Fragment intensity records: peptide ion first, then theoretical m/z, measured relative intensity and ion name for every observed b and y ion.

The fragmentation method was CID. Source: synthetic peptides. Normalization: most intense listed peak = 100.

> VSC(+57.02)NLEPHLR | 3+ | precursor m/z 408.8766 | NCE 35
mz=175.119 int=2 (y1)
mz=187.108 int=13 (b2)
mz=213.135 int=2 (y3(2+))
mz=261.661 int=25 (y4(2+))
mz=288.203 int=4 (y2)
mz=326.182 int=3 (y5(2+))
mz=347.138 int=12 (b3)
mz=382.724 int=4 (y6(2+))
mz=425.262 int=2 (y3)
mz=439.746 int=12 (y7(2+))
mz=461.181 int=3 (b4)
mz=469.213 int=1 (b8(2+))
mz=519.761 int=62 (y8(2+))
mz=522.315 int=32 (y4)
mz=525.755 int=1 (b9(2+))
mz=563.277 int=100 (y9(2+))
mz=574.265 int=6 (b5)
mz=651.357 int=5 (y5)
mz=703.308 int=4 (b6)
mz=764.441 int=2 (y6)
mz=800.361 int=1 (b7)
mz=878.484 int=1 (y7)

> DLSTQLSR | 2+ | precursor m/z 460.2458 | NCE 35
mz=175.119 int=4 (y1)
mz=229.118 int=33 (b2)
mz=252.150 int=1 (y4(2+))
mz=262.151 int=16 (y2)
mz=302.674 int=1 (y5(2+))
mz=316.150 int=10 (b3)
mz=346.190 int=7 (y6(2+))
mz=375.235 int=12 (y3)
mz=402.732 int=1 (y7(2+))
mz=417.198 int=2 (b4)
mz=503.294 int=10 (y4)
mz=545.257 int=7 (b5)
mz=604.341 int=18 (y5)
mz=658.341 int=10 (b6)
mz=691.373 int=100 (y6)
mz=745.373 int=4 (b7)

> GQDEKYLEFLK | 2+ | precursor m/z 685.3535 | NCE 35
mz=260.197 int=12 (y2)
mz=301.114 int=10 (b3)
mz=325.200 int=1 (y5(2+))
mz=407.265 int=49 (y3)
mz=430.157 int=13 (b4)
mz=470.779 int=6 (y7(2+))
mz=482.225 int=3 (b8(2+))
mz=535.300 int=23 (y8(2+))
mz=536.308 int=28 (y4)
mz=558.252 int=7 (b5)
mz=592.814 int=69 (y9(2+))
mz=612.301 int=5 (b10(2+))
mz=649.392 int=42 (y5)
mz=656.843 int=15 (y10(2+))
mz=721.315 int=17 (b6)
mz=812.455 int=100 (y6)
mz=834.399 int=21 (b7)
mz=940.550 int=53 (y7)
mz=963.442 int=51 (b8)
mz=1069.593 int=36 (y8)
mz=1110.510 int=42 (b9)
mz=1184.620 int=58 (y9)
mz=1223.594 int=48 (b10)

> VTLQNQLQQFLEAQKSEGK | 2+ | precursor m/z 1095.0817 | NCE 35
mz=314.207 int=1 (b3)
mz=333.177 int=3 (y3)
mz=420.209 int=25 (y4)
mz=442.266 int=6 (b4)
mz=495.267 int=3 (y9(2+))
mz=548.304 int=32 (y5)
mz=556.309 int=12 (b5)
mz=676.362 int=24 (y6)
mz=684.367 int=15 (b6)
mz=696.859 int=5 (y12(2+))
mz=747.400 int=84 (y7)
mz=753.402 int=8 (y13(2+))
mz=797.452 int=16 (b7)
mz=817.431 int=16 (y14(2+))
mz=874.452 int=32 (y15(2+))
mz=876.442 int=76 (y8)
mz=885.481 int=7 (b15(2+))
mz=925.510 int=28 (b8)
mz=938.482 int=41 (y16(2+))
mz=989.526 int=64 (y9)
mz=993.518 int=15 (b17(2+))
mz=995.024 int=100 (y17(2+))
mz=1022.029 int=36 (b18(2+))
mz=1045.547 int=43 (y18(2+))
mz=1053.569 int=54 (b9)
mz=1136.595 int=80 (y10)
mz=1200.637 int=45 (b10)
mz=1264.653 int=63 (y11)
mz=1313.721 int=19 (b11)
mz=1392.712 int=58 (y12)
mz=1442.764 int=30 (b12)
mz=1505.796 int=75 (y13)
mz=1513.801 int=17 (b13)
mz=1633.854 int=28 (y14)
mz=1641.859 int=20 (b14)
mz=1747.897 int=38 (y15)
mz=1769.954 int=8 (b15)
mz=1856.986 int=11 (b16)
mz=1875.956 int=4 (y16)
mz=1986.029 int=15 (b17)
mz=1989.040 int=4 (y17)

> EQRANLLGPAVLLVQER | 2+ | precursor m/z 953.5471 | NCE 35
mz=414.210 int=2 (b3)
mz=432.220 int=2 (y3)
mz=441.743 int=1 (b8(2+))
mz=464.285 int=1 (y8(2+))
mz=485.247 int=1 (b4)
mz=490.270 int=1 (b9(2+))
mz=512.811 int=1 (y9(2+))
mz=525.788 int=3 (b10(2+))
mz=531.289 int=2 (y4)
mz=541.322 int=1 (y10(2+))
mz=575.322 int=1 (b11(2+))
mz=599.290 int=1 (b5)
mz=631.864 int=1 (b12(2+))
mz=644.373 int=3 (y5)
mz=654.406 int=1 (y12(2+))
mz=688.406 int=1 (b13(2+))
mz=711.427 int=1 (y13(2+))
mz=712.374 int=2 (b6)
mz=757.457 int=3 (y6)
mz=801.970 int=1 (b15(2+))
mz=825.458 int=11 (b7)
mz=856.525 int=3 (y7)
mz=866.491 int=4 (b16(2+))
mz=882.479 int=6 (b8)
mz=889.026 int=100 (y16(2+))
mz=927.562 int=2 (y8)
mz=979.532 int=1 (b9)
mz=1024.615 int=11 (y9)
mz=1050.569 int=3 (b10)
mz=1081.636 int=22 (y10)
mz=1149.637 int=5 (b11)
mz=1194.720 int=11 (y11)
mz=1262.722 int=4 (b12)
mz=1307.805 int=5 (y12)
mz=1375.806 int=6 (b13)
mz=1421.848 int=4 (y13)
mz=1474.874 int=6 (b14)
mz=1492.885 int=8 (y14)
mz=1602.933 int=4 (b15)
mz=1731.975 int=12 (b16)